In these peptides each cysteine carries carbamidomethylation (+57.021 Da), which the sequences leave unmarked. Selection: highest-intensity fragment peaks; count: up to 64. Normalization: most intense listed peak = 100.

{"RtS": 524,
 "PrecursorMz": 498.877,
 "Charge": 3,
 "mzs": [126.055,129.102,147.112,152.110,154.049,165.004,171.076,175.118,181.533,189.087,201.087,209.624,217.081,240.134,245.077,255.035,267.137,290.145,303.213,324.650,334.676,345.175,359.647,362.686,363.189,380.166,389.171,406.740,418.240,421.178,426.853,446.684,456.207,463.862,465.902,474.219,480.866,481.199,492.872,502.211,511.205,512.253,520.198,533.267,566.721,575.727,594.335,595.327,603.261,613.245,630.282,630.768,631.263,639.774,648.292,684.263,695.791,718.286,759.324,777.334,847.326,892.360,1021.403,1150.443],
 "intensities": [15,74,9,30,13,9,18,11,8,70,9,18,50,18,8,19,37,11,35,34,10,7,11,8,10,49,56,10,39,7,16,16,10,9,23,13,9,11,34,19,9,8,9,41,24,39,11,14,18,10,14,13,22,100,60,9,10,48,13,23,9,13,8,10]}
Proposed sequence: SEKEEDEDDDRK
ID confidence: 0.99
Modified residues: none
Elemental formula: C57H91N17O30
Matched intensity: 79%
Source protein: Cell division cycle and apoptosis regulator protein 1 (CCAR1, Q8IX12)
Species: Homo sapiens
Measured neutral mass: 1493.609 Da
What each peak is:
129.102 → y1-H2O
147.112 → y1
152.110 → y2++
189.087 → a2
209.624 → y3++
217.081 → b2
245.077 → int. ED
267.137 → y4++
303.213 → y2
324.650 → y5++
345.175 → b3
359.647 → b6++
380.166 → y6-H2O++
389.171 → y6++
418.240 → y3
426.853 → y10+++
446.684 → y7++
456.207 → b4-H2O
474.219 → b4
492.872 → precursor-H2O+++
502.211 → int. KEED
511.205 → y8++
533.267 → y4
566.721 → y9-H2O++
575.727 → y9++
603.261 → b5
630.282 → y5-H2O
630.768 → y10-H2O++
631.263 → y5-NH3
639.774 → y10++
648.292 → y5
718.286 → b6
759.324 → y6-H2O
777.334 → y6
847.326 → b7
892.360 → y7
1021.403 → y8
1150.443 → y9

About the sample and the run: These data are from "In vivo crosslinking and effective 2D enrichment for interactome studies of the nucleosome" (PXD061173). The sample was obtained from Homo sapiens. Sample details: strain: K562; material: whole cells; treatment: in vivo crosslinking with DSBSO; dose: 2 mM DSBSO; extract: DBCO bead affinity enrichment of crosslinked peptides, size exclusion fractionation; fraction: SEC fraction 10. Enzymatic digestion was performed using trypsin. Fragmentation by HCD; spectra measured on Orbitrap Eclipse.